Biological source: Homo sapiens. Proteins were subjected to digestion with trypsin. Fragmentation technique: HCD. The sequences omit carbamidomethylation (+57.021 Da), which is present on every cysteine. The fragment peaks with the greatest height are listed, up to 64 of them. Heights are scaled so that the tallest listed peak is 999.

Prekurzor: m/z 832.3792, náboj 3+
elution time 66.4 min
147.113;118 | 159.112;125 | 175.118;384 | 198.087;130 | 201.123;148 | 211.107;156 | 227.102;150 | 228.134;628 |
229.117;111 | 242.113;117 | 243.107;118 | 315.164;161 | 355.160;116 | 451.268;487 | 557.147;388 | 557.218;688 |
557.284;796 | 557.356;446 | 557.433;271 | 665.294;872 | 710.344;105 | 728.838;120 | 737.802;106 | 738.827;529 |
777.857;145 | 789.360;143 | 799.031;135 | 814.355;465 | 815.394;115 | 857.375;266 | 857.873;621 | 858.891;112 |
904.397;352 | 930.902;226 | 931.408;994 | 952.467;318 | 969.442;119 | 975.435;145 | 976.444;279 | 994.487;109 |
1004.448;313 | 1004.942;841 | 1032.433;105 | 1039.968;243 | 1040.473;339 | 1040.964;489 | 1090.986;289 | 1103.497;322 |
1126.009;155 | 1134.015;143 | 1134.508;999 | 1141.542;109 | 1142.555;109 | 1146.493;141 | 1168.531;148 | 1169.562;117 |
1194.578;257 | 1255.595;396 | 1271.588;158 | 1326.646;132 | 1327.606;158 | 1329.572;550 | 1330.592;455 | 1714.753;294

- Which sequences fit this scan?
  VQSTAFFSGDQ[Deamidated]ASTDKEEDYIR, probability 99%

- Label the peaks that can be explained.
  175.118: y_1, 211.107: b_2-NH3, 228.134: b_2, 315.164: b_3, 451.268: y_3, 814.355: y_14²⁺, 857.873: y_15²⁺, 931.408: y_16²⁺, 952.467: y_7, 1004.942: y_17²⁺, 1040.473: b_10, 1090.986: y_19²⁺, 1126.009: y_20-NH3²⁺, 1134.508: y_20²⁺, 1168.531: y_9, 1255.595: y_10, 1327.606: b_13, 1714.753: y_15

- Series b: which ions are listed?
  b2, b3, b10 and b13.

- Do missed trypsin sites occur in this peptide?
  1 missed: after K16.

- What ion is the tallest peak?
  m/z 1134.508 = y_20²⁺; the last 20 residues (STAFFSGDQASTDKEEDYIR), charge 2+.

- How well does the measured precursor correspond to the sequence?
  A theoretical m/z of 832.3785 puts the error at +0.9 ppm.